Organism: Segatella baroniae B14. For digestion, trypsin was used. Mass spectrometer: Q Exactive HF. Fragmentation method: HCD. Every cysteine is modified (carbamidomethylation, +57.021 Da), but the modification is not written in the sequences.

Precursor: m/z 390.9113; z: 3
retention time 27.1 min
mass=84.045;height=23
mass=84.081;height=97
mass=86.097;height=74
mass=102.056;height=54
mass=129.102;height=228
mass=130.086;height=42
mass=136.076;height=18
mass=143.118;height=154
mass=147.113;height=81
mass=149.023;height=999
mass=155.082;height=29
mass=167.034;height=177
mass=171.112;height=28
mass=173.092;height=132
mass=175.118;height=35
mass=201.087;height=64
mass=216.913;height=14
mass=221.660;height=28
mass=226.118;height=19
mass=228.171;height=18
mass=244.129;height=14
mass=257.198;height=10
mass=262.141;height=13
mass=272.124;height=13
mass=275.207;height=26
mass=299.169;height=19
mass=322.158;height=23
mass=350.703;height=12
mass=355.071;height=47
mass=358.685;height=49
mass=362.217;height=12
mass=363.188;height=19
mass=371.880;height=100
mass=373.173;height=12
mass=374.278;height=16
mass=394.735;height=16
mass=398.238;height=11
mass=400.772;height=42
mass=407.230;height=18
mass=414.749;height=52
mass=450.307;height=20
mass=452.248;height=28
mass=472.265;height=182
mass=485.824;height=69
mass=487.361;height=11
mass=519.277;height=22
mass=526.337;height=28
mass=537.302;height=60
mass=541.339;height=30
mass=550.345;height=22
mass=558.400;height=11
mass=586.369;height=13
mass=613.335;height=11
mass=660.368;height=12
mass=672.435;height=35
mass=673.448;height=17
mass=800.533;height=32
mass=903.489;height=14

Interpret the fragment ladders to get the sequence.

Precursor (3+) at m/z 390.9113: neutral mass 1169.712 Da.

y ladder, read from the C-terminal end, beginning with water plus a proton (19.018):
y1 147.113: +128.095 = K
y2 275.207: +128.094 = K
y3 374.278: +99.071 = V
y4 487.361: +113.083 = L/I
y5 558.400: +71.039 = A
y6 672.435: +114.035 = N
y7 800.533: +128.098 = K
Delta mass, final y ion to intact peptide (MH+): 370.19 = a gap, left open

b series from the N-terminal end, starting value H+ (1.007):
b2 201.087: +200.080 = a gap consistent with A + E
b3 272.124: +71.037 = A
b 613.335: +341.211 = a gap, left open

The complement of y 800.533 lies 99.07 from b 272.124: V

These steps get as far as (200.080 Da)AVKNALVKK, leaving the gaps open. L = Leu or Ile.

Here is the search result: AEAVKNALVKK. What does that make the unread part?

200.080 Da is AE, whose residues add up to 200.080.
The whole peptide comes to 1169.713 Da, against 1169.712 measured.

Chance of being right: 99%
Peak identities: [(84.05, "Imm-E-H2O"), (84.08, "Imm-K-NH3"), (86.10, "Imm-L/I"), (102.06, "Imm-E"), (129.10, "y1-H2O"), (130.09, "y1-NH3"), (147.11, "y1"), (173.09, "a2"), (201.09, "b2"), (244.13, "a3"), (257.20, "y2-H2O"), (272.12, "b3"), (275.21, "y2"), (299.17, "internal NAL"), (374.28, "y3"), (398.24, "internal NALV"), (400.77, "y7²⁺"), (450.31, "y8²⁺"), (485.82, "y9²⁺"), (487.36, "y4"), (541.34, "y10-H2O²⁺"), (550.35, "y10²⁺"), (558.40, "y5"), (613.34, "b6"), (672.44, "y6"), (800.53, "y7")]